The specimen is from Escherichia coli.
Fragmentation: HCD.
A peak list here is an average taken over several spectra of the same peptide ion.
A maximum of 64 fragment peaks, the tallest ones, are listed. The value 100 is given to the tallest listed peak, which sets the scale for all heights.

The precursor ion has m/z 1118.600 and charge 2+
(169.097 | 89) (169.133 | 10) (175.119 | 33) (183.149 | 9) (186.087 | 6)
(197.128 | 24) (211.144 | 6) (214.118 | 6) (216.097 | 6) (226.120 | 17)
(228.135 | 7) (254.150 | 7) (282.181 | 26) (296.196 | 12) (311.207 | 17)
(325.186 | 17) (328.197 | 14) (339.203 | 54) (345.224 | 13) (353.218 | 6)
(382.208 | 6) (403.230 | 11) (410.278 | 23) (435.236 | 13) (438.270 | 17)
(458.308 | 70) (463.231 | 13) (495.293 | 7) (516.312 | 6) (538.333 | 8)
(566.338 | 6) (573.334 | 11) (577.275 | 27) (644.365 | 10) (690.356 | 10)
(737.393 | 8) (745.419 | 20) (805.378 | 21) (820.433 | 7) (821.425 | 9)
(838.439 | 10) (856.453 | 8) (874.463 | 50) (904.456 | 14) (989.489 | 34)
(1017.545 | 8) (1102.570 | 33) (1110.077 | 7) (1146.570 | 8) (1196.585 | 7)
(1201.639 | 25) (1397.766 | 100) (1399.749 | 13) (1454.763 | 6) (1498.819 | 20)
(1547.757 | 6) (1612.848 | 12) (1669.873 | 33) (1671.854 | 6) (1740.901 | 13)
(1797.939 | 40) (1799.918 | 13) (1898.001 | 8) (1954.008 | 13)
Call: PAIGVGAGNTPVVIDETADIK[Carbamyl]R (confidence 90%)
Mods: carbamylation on K21
Chemical formula: C96H162N28O33
Theoretical neutral mass: 2235.1859 Da
Matched intensity: 29%
Protein's organism: Escherichia coli
Residues the ladder does not order: P1-A2, A7-N9, P11-K21
Assignments:
y1: 175.119
y18: 1898.001
b2: 169.097
b3: 282.181
b4: 339.203
b5: 438.270
b6: 495.293
b9: 737.393
b10: 838.439
b10-H2O: 820.433
b12-NH3: 1017.545
a4: 311.207
a5: 410.278
int. GAG: 186.087
int. GVG: 214.118
int. VGA: 228.135
int. PVV: 296.196